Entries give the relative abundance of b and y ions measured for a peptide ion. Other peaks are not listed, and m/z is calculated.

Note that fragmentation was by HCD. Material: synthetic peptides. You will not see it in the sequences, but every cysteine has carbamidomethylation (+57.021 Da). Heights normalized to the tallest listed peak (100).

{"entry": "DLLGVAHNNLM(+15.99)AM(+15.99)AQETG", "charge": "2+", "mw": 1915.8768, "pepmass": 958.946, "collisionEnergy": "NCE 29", "masses": [177.087,229.118,306.130,342.202,399.224,434.188,498.292,505.225,524.283,597.800,633.319,652.261,706.388,706.837,723.298,742.355,806.385,820.431,870.906,934.474,1047.558,1194.594,1265.631,1412.666,1483.703], "heights": [24,62,14,38,43,19,24,10,10,71,100,10,29,57,10,33,10,19,29,43,67,90,48,29,14], "ion": ["y2+","b2+","y3+","b3+","b4+","y4+","b5+","y5+","b10++","b11++","b12++","y6+","b7+","b13++","y7+","b14++","b15++","b8+","b16++","b9+","b10+","b11+","b12+","b13+","b14+"]}

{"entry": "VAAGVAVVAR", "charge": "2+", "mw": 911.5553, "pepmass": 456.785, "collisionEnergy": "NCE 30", "masses": [171.113,175.119,242.150,246.156,299.171,307.703,345.224,398.240,444.293,469.277,515.330,568.345,614.398,671.420,742.457,813.494], "heights": [54,8,8,4,20,2,10,7,21,4,77,11,13,53,100,33], "ion": ["b2+","y1+","b3+","y2+","b4+","y6++","y3+","b5+","y4+","b6+","y5+","b7+","y6+","y7+","y8+","y9+"]}

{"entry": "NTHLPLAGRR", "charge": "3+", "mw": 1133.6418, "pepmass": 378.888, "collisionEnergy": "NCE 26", "masses": [175.119,216.098,230.143,335.211,353.157,388.242,391.753,459.279,460.283,466.241,510.807,572.363,669.415], "heights": [15,6,3,92,6,5,100,9,83,6,18,3,29], "ion": ["y1+","b2+","y4++","y6++","b3+","y3+","y7++","y4+","y8++","b4+","y9++","y5+","y6+"]}

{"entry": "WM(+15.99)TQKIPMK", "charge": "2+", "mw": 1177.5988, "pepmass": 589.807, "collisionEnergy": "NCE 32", "masses": [147.113,278.153,334.122,375.206,423.249,435.170,451.234,488.290,496.767,563.228,616.385,691.323,744.444,804.407,845.491,992.527,1032.500], "heights": [33,16,19,100,2,4,4,13,9,3,6,4,4,13,28,5,3], "ion": ["y1+","y2+","b2+","y3+","y7++","b3+","b7++","y4+","y8++","b4+","y5+","b5+","y6+","b6+","y7+","y8+","b8+"]}

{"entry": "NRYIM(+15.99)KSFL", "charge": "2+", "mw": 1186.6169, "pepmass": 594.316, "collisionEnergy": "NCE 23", "masses": [132.102,271.151,279.170,347.671,366.202,411.718,434.215,455.234,494.297,528.768,547.299,641.333,694.334,822.429,909.461,917.480], "heights": [2,7,28,2,9,8,4,49,11,100,24,7,37,39,21,3], "ion": ["y1+","b2+","y2+","b5++","y3+","b6++","b3+","b7++","y4+","b8++","b4+","y5+","b5+","b6+","b7+","y7+"]}

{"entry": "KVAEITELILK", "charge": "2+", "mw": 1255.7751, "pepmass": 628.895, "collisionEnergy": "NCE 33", "masses": [147.113,228.171,260.197,299.208,373.281,386.216,428.250,442.758,486.365,541.334,615.408,642.382,716.455,771.425,829.539,884.509,958.582,997.593,1029.619,1110.677,1128.688], "heights": [22,13,32,6,11,1,5,2,13,7,6,2,22,23,21,35,21,27,100,6,34], "ion": ["y1+","b2+","y2+","b3+","y3+","b7++","b4+","b8++","y4+","b5+","y5+","b6+","y6+","b7+","y7+","b8+","y8+","b9+","y9+","b10+","y10+"]}

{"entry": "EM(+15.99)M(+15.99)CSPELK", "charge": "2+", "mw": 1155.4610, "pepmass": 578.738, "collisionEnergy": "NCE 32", "masses": [147.113,260.197,277.085,389.239,440.699,486.292,514.216,573.324,671.183,733.355,768.236,880.390,897.279], "heights": [44,71,13,8,22,100,12,65,2,61,1,49,2], "ion": ["y1+","y2+","b2+","y3+","y7++","y4+","y8++","y5+","b5+","y6+","b6+","y7+","b7+"]}

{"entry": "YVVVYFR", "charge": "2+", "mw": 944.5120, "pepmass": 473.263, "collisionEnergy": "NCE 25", "masses": [175.119,263.139,322.187,342.197,362.207,485.251,584.319,683.388,782.456], "heights": [2,31,2,2,6,16,28,100,7], "ion": ["y1+","b2+","y2+","y5++","b3+","y3+","y4+","y5+","y6+"]}